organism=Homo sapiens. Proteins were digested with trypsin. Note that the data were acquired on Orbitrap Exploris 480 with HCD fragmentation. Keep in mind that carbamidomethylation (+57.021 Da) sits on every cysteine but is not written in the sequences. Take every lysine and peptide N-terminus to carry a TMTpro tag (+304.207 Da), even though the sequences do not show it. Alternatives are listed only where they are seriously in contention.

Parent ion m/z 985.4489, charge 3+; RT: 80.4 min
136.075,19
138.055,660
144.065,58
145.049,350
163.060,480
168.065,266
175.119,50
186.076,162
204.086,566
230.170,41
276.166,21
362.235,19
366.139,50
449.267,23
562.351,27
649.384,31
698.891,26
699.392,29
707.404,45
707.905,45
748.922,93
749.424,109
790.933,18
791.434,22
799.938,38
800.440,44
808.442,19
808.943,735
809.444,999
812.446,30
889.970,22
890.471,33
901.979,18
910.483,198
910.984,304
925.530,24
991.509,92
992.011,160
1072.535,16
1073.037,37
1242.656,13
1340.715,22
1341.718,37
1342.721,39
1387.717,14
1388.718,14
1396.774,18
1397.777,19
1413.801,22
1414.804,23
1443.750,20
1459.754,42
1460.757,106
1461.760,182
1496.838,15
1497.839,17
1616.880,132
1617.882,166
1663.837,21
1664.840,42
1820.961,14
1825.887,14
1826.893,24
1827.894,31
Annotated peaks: y1 +R 175.119, y2 +T 276.166, b1 +G 362.235, b2 +S 449.267, b3 +L 562.351, b4 +S 649.384, b5 +Y 812.446, b6 +L 925.530, oxonium HexNAc fragment 138.055, oxonium HexNAc fragment 144.065, oxonium HexNAc-2H2O 168.065, oxonium HexNAc-H2O 186.076, oxonium HexNAc 204.086, oxonium HexHexNAc 366.139, Y0++ 707.404, Y1++ 808.943, Y2++ 910.483, Y3++ 991.509, Y4++ 1072.535, Y0 1413.801, Y1 1616.880, immonium Y 136.075, Y0++ isotope 707.905, Y1++ isotope 809.444, Y2++ isotope 910.984, Y3++ isotope 992.011, Y4++ isotope 1073.037, Y0 isotope 1414.804, Y1 isotope 1617.882
Possible identities:
* GSLSYLN[Glycan:HexNAc2Hex7]VTR 90%
Modified residues: an N-glycan of composition HexNAc2Hex7 on N7 | Error: +0.5 ppm | Bond coverage: 8 of 9 | Protein: Cathepsin D (CTSD, P07339) | Protein positions: 257-266 | Precursor neutral mass: 2953.325 Da